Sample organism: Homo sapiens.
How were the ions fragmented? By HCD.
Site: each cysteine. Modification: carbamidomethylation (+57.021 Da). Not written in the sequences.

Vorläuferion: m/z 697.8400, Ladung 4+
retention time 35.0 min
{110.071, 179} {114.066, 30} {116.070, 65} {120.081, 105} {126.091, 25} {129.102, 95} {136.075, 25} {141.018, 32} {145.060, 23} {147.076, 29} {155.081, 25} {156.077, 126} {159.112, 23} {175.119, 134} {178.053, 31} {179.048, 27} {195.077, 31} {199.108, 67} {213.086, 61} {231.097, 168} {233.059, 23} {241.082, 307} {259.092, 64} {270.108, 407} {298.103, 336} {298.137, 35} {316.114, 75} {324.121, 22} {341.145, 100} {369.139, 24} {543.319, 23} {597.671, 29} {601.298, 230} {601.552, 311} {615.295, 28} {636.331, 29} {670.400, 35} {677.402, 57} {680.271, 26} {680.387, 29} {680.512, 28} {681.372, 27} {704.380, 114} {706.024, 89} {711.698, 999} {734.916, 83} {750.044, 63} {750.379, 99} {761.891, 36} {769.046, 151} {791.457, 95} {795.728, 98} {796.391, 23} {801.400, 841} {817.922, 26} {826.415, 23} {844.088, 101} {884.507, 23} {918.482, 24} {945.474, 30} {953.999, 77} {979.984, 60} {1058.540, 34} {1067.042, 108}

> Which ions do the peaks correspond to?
{"175.119": "y1", "704.380": "y11^2+", "761.891": "y12^2+", "826.415": "y13^2+", "918.482": "y15^2+", "953.999": "y16^2+", "636.331": "y16^3+", "1067.042": "y18^2+", "711.698": "y18^3+", "750.044": "y19^3+", "769.046": "y20^3+", "801.400": "y21^3+", "844.088": "y23^3+", "259.092": "b2", "316.114": "b3", "945.474": "y16-17^2+", "1058.540": "y18-17^2+", "241.082": "b2-18", "298.103": "b3-18", "369.139": "b4-18", "231.097": "a2", "155.081": "internal-PG", "213.086": "internal-DP", "270.108": "internal-PGD", "298.137": "internal-PEA", "341.145": "internal-APGD", "110.071": "imm. H", "750.379": "y19^3+ 13C"}

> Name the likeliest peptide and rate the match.
EEGAPGDPEAALEDNLARIRENHER, confident, 99%

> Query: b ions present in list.
b2 and b3.